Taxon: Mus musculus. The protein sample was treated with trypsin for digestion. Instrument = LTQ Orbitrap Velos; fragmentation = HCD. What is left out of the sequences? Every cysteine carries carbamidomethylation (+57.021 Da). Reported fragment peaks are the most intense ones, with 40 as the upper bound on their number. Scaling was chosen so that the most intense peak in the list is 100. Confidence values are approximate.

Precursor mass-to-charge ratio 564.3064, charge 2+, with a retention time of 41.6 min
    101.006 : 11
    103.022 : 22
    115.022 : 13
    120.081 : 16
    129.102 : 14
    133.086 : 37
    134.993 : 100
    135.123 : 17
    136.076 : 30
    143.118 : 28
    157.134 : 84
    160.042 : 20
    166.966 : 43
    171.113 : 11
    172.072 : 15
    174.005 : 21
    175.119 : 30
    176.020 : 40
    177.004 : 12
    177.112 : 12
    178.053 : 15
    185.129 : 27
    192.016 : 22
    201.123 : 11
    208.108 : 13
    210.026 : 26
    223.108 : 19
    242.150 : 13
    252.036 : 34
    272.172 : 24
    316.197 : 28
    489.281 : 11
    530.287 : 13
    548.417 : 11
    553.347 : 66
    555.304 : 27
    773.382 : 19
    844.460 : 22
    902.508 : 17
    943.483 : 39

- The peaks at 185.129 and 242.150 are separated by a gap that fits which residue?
  That is a gap of 57.021, so it matches glycine (G) (residue mass 57.021).

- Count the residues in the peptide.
  Peptide length = 10 residues.

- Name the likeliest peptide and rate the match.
  ALGLNEVDYK[+6.0201] [99%]

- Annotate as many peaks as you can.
  y2 at 316.197, y4 at 530.287, y6 at 773.382, y8 at 943.483, b2 at 185.129, b3 at 242.150, y1-H2O at 135.123, a2 at 157.134, precursor-H2O++ at 555.304, imm. Y at 136.076

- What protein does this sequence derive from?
  Unconventional myosin-VI (Myo6, Q64331), residues 741 to 750.

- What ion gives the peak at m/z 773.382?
  Peak m/z 773.382 -> y6: the last 6 residues (NEVDYK), charge 1+.